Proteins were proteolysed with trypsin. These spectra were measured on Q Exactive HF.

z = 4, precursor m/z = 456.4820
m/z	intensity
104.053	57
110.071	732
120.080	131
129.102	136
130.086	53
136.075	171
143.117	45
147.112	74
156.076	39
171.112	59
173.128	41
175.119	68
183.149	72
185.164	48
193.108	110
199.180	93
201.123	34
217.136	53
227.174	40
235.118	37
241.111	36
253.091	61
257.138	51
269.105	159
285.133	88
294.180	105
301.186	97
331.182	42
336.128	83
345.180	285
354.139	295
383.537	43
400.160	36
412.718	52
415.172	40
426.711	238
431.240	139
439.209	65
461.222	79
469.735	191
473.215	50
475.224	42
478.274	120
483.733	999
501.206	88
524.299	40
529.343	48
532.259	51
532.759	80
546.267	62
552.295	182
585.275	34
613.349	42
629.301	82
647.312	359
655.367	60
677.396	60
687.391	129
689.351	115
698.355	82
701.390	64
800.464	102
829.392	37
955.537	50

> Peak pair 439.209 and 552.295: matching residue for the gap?
Observed difference: 113.086. Matching residue: leucine or isoleucine (L/I). Residue mass: 113.084.

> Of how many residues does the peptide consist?
Its length is 15 residues.

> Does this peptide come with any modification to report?
Negative.

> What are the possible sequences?
HMIGLHYNPITDHFK
ID confidence: 99%

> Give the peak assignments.
| m/z | ion |
|---|---|
| 147.112 | y(1) |
| 294.180 | y(2) |
| 431.240 | y(3) |
| 546.267 | y(4) |
| 647.312 | y(5) |
| 269.105 | b(2) |
| 439.209 | b(4) |
| 552.295 | b(5) |
| 689.351 | b(6) |
| 345.180 | b(6)^2+ |
| 426.711 | b(7)^2+ |
| 483.733 | b(8)^2+ |
| 532.259 | b(9)^2+ |
| 129.102 | y(1)-18 |
| 130.086 | y(1)-17 |
| 629.301 | y(5)-18 |
| 475.224 | b(8)-17^2+ |
| 241.111 | a(2) |
| 524.299 | a(5) |
| 143.117 | int. IG-28 |
| 171.112 | int. IG |
| 253.091 | int. DH |
| 257.138 | int. HF-28 |
| 285.133 | int. HF |
| 336.128 | int. TDH-18 |
| 354.139 | int. TDH |
| 400.160 | int. DHF |
| 415.172 | int. HYN |
| 501.206 | int. TDHF |
| 104.053 | imm. M |
| 110.071 | imm. H |
| 120.080 | imm. F |
| 136.075 | imm. Y |

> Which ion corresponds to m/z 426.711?
m/z 426.711 is labelled b(7)^2+, which refers to the first 7 residues (HMIGLHY), charge 2+.

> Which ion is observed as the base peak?
m/z 483.733 is identified as b(8)^2+, representing the first 8 residues (HMIGLHYN), charge 2+.